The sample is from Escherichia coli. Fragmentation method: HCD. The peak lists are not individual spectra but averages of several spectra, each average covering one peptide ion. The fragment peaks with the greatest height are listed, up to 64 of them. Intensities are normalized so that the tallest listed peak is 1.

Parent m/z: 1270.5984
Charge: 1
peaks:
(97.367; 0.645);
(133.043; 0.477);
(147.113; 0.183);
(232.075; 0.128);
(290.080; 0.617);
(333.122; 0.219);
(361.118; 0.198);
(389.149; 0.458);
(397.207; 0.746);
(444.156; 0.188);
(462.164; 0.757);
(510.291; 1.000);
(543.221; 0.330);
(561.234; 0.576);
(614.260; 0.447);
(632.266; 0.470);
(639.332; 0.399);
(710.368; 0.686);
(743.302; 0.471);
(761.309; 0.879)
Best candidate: TAC[+57.0215]EVAEISYK
Chance of being right: 0.99
Mods: carbamidomethylation on C3
Matched intensity: 92%
Bonds covered: 7 of 10
Organism: Escherichia coli
Peak assignments:
- 133.043: imm C(cam)
- 147.113: y_1
- 232.075: int(AC[+57.0215])
- 290.080: int(C[+57.0215]E)
- 333.122: b_3
- 361.118: int(AC[+57.0215]E)
- 389.149: int(C[+57.0215]EV)
- 397.207: y_3
- 462.164: b_4
- 510.291: y_4
- 543.221: b_5-H2O
- 561.234: b_5
- 614.260: b_6-H2O
- 632.266: b_6
- 639.332: y_5
- 710.368: y_6
- 743.302: b_7-H2O
- 761.309: b_7